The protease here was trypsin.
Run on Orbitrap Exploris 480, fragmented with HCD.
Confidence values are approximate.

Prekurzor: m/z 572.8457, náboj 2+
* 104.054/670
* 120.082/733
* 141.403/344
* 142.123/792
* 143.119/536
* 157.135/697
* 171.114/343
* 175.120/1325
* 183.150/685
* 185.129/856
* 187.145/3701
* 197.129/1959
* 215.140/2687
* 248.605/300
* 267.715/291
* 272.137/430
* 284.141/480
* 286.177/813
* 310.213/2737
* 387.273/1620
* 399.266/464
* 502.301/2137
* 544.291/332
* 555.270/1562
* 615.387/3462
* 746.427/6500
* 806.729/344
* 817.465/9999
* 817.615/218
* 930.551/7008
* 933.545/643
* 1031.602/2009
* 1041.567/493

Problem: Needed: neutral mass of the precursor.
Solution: The value is 1143.677 Da, the product of (m/z − 1.00728) and 2.

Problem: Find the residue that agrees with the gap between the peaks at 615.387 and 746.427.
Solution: The separation is 131.040, consistent with methionine (M) at residue mass 131.040.

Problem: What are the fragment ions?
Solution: imm. M (104.054) | int. LA-CO (157.135) | y1 (175.120) | int. LA (185.129) | a2 (187.145) | b2-H2O (197.129) | b2 (215.140) | int. TLA (286.177) | b3-H2O (310.213) | y3 (387.273) | b4 (399.266) | y4 (502.301) | y5 (615.387) | y6 (746.427) | y7 (817.465) | y8 (930.551) | y9 (1031.602)

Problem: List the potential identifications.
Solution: LTLAMLDLVR
ID confidence: 99%

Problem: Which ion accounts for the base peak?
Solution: At m/z 817.465 the ion is y7, which denotes the last 7 residues (AMLDLVR), charge 1+.

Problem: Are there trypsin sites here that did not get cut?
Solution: No, none.

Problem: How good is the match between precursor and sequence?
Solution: The theoretical value, m/z 572.8416, yields a relative error of +7.2 ppm.

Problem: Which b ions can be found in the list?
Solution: b2 and b4.